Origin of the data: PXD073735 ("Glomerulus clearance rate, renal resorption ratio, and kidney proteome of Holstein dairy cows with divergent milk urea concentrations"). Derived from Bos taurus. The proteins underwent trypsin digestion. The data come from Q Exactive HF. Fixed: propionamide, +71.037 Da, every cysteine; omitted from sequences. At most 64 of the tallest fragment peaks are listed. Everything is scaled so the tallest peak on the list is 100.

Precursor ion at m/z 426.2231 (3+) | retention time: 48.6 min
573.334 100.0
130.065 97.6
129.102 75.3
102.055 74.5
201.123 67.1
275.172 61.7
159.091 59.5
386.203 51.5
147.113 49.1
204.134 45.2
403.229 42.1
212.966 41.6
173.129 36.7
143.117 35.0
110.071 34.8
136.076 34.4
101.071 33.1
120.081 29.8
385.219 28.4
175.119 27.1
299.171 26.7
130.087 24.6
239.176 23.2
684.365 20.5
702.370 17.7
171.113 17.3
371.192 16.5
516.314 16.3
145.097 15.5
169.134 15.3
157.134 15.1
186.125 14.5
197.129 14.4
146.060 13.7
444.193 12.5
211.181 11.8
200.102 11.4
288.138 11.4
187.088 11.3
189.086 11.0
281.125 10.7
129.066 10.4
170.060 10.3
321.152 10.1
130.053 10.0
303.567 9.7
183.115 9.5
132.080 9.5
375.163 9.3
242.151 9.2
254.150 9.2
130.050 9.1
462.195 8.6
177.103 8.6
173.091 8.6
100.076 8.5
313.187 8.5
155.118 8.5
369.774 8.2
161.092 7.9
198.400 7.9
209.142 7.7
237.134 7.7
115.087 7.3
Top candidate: LSSTWEGIQAGK 0.99
Modifications: none
Chemical formula: C56H89N15O19
Error: +1.2 ppm
Intensity explained: 56%
Bond coverage: 7 of 11
Protein match: Transaldolase (TALDO1, Q2TBL6)
Residues: 143-154
Observed mass: 1275.647 Da
Residues the ladder does not order: L1-S2, S3-E6
Peak assignments:
ion	m/z
imm(Q)	101.071
imm(E)	102.055
y1-H2O	129.102
y1-NH3	130.087
y1	147.113
imm(W)	159.091
a2	173.129
b2-H2O	183.115
y2-H2O	186.125
b2	201.123
y2	204.134
y3	275.172
internal GIQ	299.171
internal IQA	313.187
b4-H2O	371.192
y4-H2O	385.219
y4-NH3	386.203
y4	403.229
internal SSTW	462.195
y5	516.314
y6	573.334
y7-H2O	684.365